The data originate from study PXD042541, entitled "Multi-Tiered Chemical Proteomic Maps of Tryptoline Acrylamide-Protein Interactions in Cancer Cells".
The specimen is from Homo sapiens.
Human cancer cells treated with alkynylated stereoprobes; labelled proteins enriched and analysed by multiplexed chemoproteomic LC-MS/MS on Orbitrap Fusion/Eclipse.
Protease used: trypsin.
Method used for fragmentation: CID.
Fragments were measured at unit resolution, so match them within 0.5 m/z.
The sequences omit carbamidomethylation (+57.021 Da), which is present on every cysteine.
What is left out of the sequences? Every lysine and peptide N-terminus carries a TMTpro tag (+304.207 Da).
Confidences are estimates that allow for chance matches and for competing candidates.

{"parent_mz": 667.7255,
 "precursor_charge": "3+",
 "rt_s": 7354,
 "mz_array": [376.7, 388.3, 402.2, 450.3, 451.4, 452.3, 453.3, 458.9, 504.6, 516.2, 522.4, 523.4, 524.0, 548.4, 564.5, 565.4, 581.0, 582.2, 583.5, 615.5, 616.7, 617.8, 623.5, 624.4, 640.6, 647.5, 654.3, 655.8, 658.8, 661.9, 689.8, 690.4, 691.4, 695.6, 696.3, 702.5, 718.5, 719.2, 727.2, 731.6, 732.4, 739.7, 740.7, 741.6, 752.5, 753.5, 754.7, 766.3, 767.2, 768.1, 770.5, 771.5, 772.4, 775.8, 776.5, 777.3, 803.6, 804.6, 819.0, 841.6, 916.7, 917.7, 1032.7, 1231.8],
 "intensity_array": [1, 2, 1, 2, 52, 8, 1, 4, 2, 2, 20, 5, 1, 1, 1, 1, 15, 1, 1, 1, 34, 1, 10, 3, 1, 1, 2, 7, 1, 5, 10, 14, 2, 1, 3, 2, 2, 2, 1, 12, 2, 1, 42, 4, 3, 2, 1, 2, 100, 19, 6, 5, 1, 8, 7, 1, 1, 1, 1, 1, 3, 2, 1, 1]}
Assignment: SANILLDEAFTAK
Probability: 0.99
Mass error: +5.4 ppm
Protein: Interleukin-1 receptor-associated kinase 4 (IRAK4, Q9NWZ3)
Position in protein: 314-326
Organism: Homo sapiens
Order not shown by the fragments: S1-I4, D7-E8
Peak identities:
451.4,y1 +K
522.4,y2 +A
623.5,y3 +T
770.5,y4 +F
690.4,b4
916.7,b6 +LL
458.9,b6++
581.0,b8++ +DE
616.7,b9++ +A
689.8,b10++ +F
740.7,b11++ +T
752.5,y4-H2O
731.6,b11-H2O++
767.2,b12-H2O++
661.9,prec-H2O+++
452.3,y1 isotope
523.4,y2 isotope
624.4,y3 isotope
691.4,b4 isotope
917.7,b6 isotope